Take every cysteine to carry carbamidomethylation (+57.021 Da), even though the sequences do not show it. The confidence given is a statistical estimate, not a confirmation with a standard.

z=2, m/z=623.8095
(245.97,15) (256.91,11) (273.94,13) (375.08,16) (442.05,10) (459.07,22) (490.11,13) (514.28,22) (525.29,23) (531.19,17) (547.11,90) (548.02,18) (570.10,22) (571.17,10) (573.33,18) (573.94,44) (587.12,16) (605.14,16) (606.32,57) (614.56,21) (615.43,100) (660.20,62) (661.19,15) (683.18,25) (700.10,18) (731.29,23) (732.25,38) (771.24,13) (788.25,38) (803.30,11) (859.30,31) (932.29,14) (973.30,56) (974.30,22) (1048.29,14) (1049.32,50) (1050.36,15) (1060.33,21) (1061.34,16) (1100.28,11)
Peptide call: WSNAQLGDEVK
Conf.: near certain
PTMs: none; Theoretical neutral mass: 1245.5990 Da; Explained intensity: 57%; Protein match: Phosphoglycerol transferase I (mdoB, Q8XB59)
Annotated peaks: 245.97 [a2 or y2] | 256.91 [b2-NH3] | 273.94 [b2] | 375.08 [y3] | 442.05 [b4-NH3] | 459.07 [b4] | 490.11 [y4] | 547.11 [y5] | 548.02 [y5 isotope] | 570.10 [b5-NH3] | 571.17 [b5-NH3 isotope] | 587.12 [b5] | 614.56 [prec-H2O++] | 660.20 [y6] | 661.19 [y6 isotope] | 683.18 [b6-NH3] | 700.10 [b6] | 771.24 [y7-NH3] | 788.25 [y7] | 859.30 [y8] | 973.30 [y9] | 974.30 [y9 isotope] | 1060.33 [y10] | 1061.34 [y10 isotope] | 1100.28 [b10]

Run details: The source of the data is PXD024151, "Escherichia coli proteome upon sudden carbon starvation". Organism of origin: Escherichia coli. The sample: material: cells. Digested with trypsin. Acquired on LTQ Orbitrap Elite with CID. Fragments were measured at unit resolution, so match them within 0.5 m/z.